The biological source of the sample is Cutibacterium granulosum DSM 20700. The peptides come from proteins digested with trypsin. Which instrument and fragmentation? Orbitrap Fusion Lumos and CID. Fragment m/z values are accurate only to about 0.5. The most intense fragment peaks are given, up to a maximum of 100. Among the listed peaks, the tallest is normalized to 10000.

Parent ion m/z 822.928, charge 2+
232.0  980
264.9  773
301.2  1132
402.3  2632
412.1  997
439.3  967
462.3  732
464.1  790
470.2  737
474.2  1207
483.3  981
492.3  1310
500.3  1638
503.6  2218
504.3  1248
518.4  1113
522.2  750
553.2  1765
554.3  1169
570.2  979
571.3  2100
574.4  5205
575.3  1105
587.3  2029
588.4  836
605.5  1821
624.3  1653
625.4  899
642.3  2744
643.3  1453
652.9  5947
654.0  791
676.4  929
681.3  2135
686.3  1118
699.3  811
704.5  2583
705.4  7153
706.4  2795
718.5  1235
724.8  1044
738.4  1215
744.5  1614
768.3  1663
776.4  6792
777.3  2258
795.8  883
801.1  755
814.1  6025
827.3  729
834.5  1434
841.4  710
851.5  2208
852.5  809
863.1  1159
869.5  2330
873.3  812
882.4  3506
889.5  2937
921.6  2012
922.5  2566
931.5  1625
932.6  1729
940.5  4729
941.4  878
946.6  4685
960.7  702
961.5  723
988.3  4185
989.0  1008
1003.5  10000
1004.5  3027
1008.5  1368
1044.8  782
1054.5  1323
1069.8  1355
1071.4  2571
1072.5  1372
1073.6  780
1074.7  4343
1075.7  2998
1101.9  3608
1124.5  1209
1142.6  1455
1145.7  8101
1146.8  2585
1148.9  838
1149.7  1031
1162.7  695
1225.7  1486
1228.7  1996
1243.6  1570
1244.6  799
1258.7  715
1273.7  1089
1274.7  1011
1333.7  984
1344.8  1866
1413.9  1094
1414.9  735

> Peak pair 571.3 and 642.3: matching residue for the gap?
Gap 71.0: alanine (A), residue mass 71.0.

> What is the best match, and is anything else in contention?
ATGAAQAAGGLAMATGLGR, 99%

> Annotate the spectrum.
301.2: b4
402.3: y4
483.3: b6-NH3
500.3: b6
553.2: b7-H2O
571.3: b7
574.4: y6
575.3: y6 iso1
624.3: b8-H2O
642.3: b8
643.3: b8 iso1
681.3: b9-H2O
699.3: b9
705.4: y7
706.4: y7 iso1
738.4: b10-H2O
776.4: y8
777.3: y8 iso1
814.1: precursor-H2O 2+
851.5: b11-H2O
852.5: b11-H2O iso1
869.5: b11
889.5: y9
922.5: b12-H2O
940.5: b12
941.4: b12 iso1
946.6: y10
1003.5: y11
1004.5: y11 iso1
1054.5: b13-NH3
1074.7: y12
1075.7: y12 iso1
1124.5: b14-H2O
1142.6: b14
1145.7: y13
1146.8: y13 iso1
1225.7: b15-H2O
1243.6: b15
1244.6: b15 iso1
1273.7: y14
1274.7: y14 iso1
1344.8: y15
1413.9: b17
1414.9: b17 iso1

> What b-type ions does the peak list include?
b4, b6, b7, b8, b9, b11, b12, b14, b15 and b17.

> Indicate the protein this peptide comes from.
DoxX family protein (H641_02078, U1FE81), residues 66 to 84.